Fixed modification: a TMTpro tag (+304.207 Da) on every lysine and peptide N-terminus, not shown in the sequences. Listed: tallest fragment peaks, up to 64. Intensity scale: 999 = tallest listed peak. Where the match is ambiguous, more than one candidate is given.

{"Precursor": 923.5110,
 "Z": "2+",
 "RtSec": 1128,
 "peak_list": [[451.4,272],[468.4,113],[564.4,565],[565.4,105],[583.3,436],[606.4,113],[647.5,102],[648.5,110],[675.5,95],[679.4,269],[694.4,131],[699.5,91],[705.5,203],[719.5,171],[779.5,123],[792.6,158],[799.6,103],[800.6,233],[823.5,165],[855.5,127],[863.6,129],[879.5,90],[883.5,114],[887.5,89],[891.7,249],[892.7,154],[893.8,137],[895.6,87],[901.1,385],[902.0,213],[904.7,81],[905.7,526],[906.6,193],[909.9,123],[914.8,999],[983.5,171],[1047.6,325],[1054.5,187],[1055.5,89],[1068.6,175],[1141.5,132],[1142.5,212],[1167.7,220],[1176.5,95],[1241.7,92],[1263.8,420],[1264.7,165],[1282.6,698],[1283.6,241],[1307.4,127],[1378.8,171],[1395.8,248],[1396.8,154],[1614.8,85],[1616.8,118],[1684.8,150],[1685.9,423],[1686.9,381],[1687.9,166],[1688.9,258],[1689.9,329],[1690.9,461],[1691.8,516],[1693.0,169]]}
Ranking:
  YDGSQQALDLK [0.99]
Modified residues: only the fixed ones | Molecular formula: C69[13C]14H134N16[15N]4O26 | Source protein: Nuclear RNA export factor 1 (NXF1, Q9UBU9) | Taxon: Homo sapiens | Order taken from the database: G3-Q5
Interpreted peaks: 451.4 [y1] | 564.4 [y2] | 679.4 [y3] | 792.6 [y4] | 863.6 [y5] | 1263.8 [y9] | 1378.8 [y10] | 468.4 [b1] | 583.3 [b2] | 855.5 [b5] | 983.5 [b6] | 1054.5 [b7] | 1167.7 [b8] | 1282.6 [b9] | 1395.8 [b10] | 699.5 [a4] | 914.8 [p-H2O^2] | 565.4 [y2+i] | 1055.5 [b7+i] | 1264.7 [y9+i] | 1283.6 [b9+i] | 1396.8 [b10+i]

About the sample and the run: The sample derives from Homo sapiens. Sample details: strain: HEK293T; material: cultured cells; extract: AHA-labelled newly synthesized proteins, streptavidin enrichment. Cleavage enzyme: trypsin. The fragmentation method was CID, and the measurements were made on Orbitrap Fusion Lumos. Expect fragment mass errors of up to 0.5 m/z.